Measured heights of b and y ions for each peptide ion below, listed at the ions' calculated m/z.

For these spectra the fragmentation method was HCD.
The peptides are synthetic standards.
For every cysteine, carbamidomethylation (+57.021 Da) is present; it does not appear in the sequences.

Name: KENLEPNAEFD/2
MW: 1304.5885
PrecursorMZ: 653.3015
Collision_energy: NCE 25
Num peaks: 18
134.045 7 y(1)+
258.145 1 b(2)+
281.113 85 y(2)+
372.188 2 b(3)+
410.156 4 y(3)+
413.209 4 b(7)++
448.727 13 b(8)++
481.193 2 y(4)+
485.272 12 b(4)+
513.249 20 b(9)++
586.783 12 b(10)++
614.314 61 b(5)+
692.289 46 y(6)+
821.331 5 y(7)+
825.410 11 b(7)+
896.447 23 b(8)+
1025.490 100 b(9)+
1172.558 2 b(10)+

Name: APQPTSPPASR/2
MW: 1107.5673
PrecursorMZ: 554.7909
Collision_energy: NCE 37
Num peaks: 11
169.097 10 b(2)+
175.119 4 y(1)+
264.150 5 y(5)++
297.156 6 b(3)+
406.717 4 y(8)++
430.241 6 y(4)+
527.294 23 y(5)+
614.326 11 y(6)+
715.373 12 y(7)+
812.426 100 y(8)+
940.485 11 y(9)+

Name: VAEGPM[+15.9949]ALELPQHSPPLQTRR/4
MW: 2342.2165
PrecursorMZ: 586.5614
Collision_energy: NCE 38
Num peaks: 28
171.113 39 b(2)+
175.119 30 y(1)+
300.155 4 b(3)+
357.177 2 b(4)+
364.540 8 y(9)+++
385.735 5 y(6)++
432.268 2 y(3)+
434.262 41 y(7)++
439.578 23 y(11)+++
454.230 1 b(5)+
477.272 8 y(12)+++
477.778 39 y(8)++
520.286 2 y(13)+++
546.307 39 y(9)++
557.981 3 y(14)+++
581.660 4 y(15)+++
610.336 12 y(10)++
658.863 100 y(11)++
663.023 6 y(17)+++
715.405 33 y(12)++
770.463 4 y(6)+
779.926 40 y(13)++
836.468 28 y(14)++
867.516 15 y(7)+
871.987 38 y(15)++
945.504 6 y(16)++
954.548 5 y(8)+
1091.607 2 y(9)+

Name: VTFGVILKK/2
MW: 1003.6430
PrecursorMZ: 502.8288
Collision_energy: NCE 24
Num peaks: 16
147.113 14 y(1)+
201.123 80 b(2)+
275.208 8 y(2)+
388.292 7 y(3)+
402.771 75 y(7)++
405.213 6 b(4)+
453.295 70 y(8)++
501.376 15 y(4)+
504.282 5 b(5)+
600.444 6 y(5)+
617.366 5 b(6)+
657.466 37 y(6)+
730.450 4 b(7)+
804.534 100 y(7)+
858.545 2 b(8)+
905.582 24 y(8)+

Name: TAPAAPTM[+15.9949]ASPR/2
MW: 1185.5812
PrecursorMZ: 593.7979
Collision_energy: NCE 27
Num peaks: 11
173.092 3 b(2)+
341.182 2 b(4)+
388.192 4 y(7)++
412.219 3 b(5)+
423.711 6 y(8)++
507.755 100 y(10)++
543.274 2 y(11)++
775.377 25 y(7)+
846.414 8 y(8)+
917.451 4 y(9)+
1014.504 6 y(10)+

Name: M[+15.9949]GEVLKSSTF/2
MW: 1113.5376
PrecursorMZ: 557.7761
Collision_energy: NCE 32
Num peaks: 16
166.086 100 y(1)+
205.064 88 b(2)+
267.134 37 y(2)+
285.150 3 y(5)++
334.107 89 b(3)+
433.175 30 b(4)+
475.237 4 b(9)++
546.259 15 b(5)+
569.293 68 y(5)+
682.377 71 y(6)+
761.386 9 b(7)+
781.445 57 y(7)+
848.418 11 b(8)+
910.488 13 y(8)+
949.466 10 b(9)+
967.509 25 y(9)+

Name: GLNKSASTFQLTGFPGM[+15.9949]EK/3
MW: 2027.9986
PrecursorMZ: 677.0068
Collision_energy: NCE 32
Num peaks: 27
147.113 5 y(1)+
171.113 8 b(2)+
285.156 4 b(3)+
289.136 6 y(5)++
362.670 3 y(6)++
413.251 4 b(4)+
423.191 4 y(3)+
453.738 2 b(9)++
480.212 7 y(4)+
500.283 5 b(5)+
517.767 4 b(10)++
571.320 10 b(6)+
574.309 4 b(11)++
577.265 100 y(5)+
624.833 3 b(12)++
653.344 1 b(13)++
658.352 7 b(7)+
724.333 15 y(6)+
759.400 23 b(8)+
781.355 47 y(7)+
882.403 44 y(8)+
906.468 14 b(9)+
995.487 17 y(9)+
1034.526 19 b(10)+
1123.545 3 y(10)+
1147.611 3 b(11)+
1305.680 2 b(13)+

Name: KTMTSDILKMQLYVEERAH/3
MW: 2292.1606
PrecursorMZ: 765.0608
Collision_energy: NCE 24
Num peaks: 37
156.077 57 y(1)+
230.150 13 b(2)+
361.190 13 b(3)+
383.215 17 y(3)+
452.220 7 y(7)++
462.238 10 b(4)+
508.762 7 y(8)++
512.258 27 y(4)+
549.270 3 b(5)+
572.791 7 y(9)++
575.304 20 b(10)++
638.311 23 y(10)++
639.333 37 b(11)++
641.300 47 y(5)+
664.297 17 b(6)+
695.875 43 b(12)++
702.359 23 y(11)++
740.369 70 y(6)+
758.901 7 y(12)++
777.407 57 b(13)++
815.443 23 y(13)++
826.941 20 b(14)++
872.956 20 y(14)++
890.465 43 b(8)+
891.462 23 b(15)++
903.432 90 y(7)+
916.472 27 y(15)++
955.984 7 b(16)++
966.996 37 y(16)++
1016.516 37 y(8)+
1018.560 17 b(9)+
1032.516 73 y(17)++
1034.034 10 b(17)++
1069.553 40 b(18)++
1083.040 100 y(18)++
1144.575 17 y(9)+
1275.615 10 y(10)+

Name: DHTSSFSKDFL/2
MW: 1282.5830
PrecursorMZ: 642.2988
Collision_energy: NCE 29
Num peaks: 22
132.102 3 y(1)+
253.093 100 b(2)+
279.170 15 y(2)+
354.141 20 b(3)+
394.197 1 y(3)+
441.173 4 b(4)+
445.704 4 b(8)++
503.217 30 b(9)++
522.292 7 y(4)+
528.205 3 b(5)+
576.751 26 b(10)++
584.785 8 y(10)++
609.324 8 y(5)+
675.273 4 b(6)+
756.393 5 y(6)+
762.305 6 b(7)+
843.425 5 y(7)+
890.400 5 b(8)+
930.457 14 y(8)+
1005.427 9 b(9)+
1031.504 24 y(9)+
1152.496 2 b(10)+

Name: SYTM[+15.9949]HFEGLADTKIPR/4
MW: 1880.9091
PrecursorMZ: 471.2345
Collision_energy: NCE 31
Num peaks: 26
175.119 18 y(1)+
251.103 16 b(2)+
257.179 14 y(4)++
272.172 53 y(2)+
307.703 100 y(5)++
352.150 2 b(3)+
365.216 12 y(6)++
385.256 80 y(3)+
400.735 13 y(7)++
457.277 4 y(8)++
461.917 38 y(12)+++
485.788 16 y(9)++
510.929 16 y(13)+++
513.351 27 y(4)+
544.612 38 y(14)+++
550.309 13 y(10)++
598.966 5 y(15)+++
614.398 24 y(5)+
623.843 29 y(11)++
692.373 46 y(12)++
729.425 26 y(6)+
765.890 2 y(13)++
800.462 19 y(7)+
970.568 6 y(9)+
1099.611 6 y(10)+
1246.679 4 y(11)+

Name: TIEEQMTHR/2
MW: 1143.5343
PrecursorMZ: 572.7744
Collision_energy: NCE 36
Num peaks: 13
175.119 28 y(1)+
215.139 30 b(2)+
312.178 8 y(2)+
344.182 6 b(3)+
413.226 16 y(3)+
465.709 5 y(7)++
473.224 2 b(4)+
522.251 2 y(8)++
544.266 18 y(4)+
672.325 30 y(5)+
801.367 31 y(6)+
930.410 100 y(7)+
1043.494 2 y(8)+